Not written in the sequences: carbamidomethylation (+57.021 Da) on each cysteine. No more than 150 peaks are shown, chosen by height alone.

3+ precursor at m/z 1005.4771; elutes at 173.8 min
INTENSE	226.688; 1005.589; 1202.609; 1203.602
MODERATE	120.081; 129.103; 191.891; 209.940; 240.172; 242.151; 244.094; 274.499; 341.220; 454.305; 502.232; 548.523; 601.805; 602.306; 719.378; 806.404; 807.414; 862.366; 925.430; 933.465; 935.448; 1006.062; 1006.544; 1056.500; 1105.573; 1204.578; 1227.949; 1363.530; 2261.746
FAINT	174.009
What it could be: {"AAVVLCMDVGFTM(+15.99)SNSIPGIESPFEQAK": "45%", "AAVVLCM(+15.99)DVGFTMSNSIPGIESPFEQAK": "45%"}
Too few site-determining ions to place the modification firmly.
Protein's organism: Homo sapiens
Observed mass: 3013.409 Da
Fragment assignments for the leading candidate: y6 = 719.378, y7 = 806.404, y8 = 935.448, y10 = 1105.573, y11 = 1202.609, y11 2+ = 601.805, b3 = 242.151, b4 = 341.220, b5 = 454.305, y1-H2O = 129.103, int PFEQ = 502.232, Imm-F = 120.081, y11 2+ iso1 = 602.306

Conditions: This one is from Homo sapiens. The sample was digested using trypsin. Instrument: Orbitrap Exploris 480; fragmentation: HCD.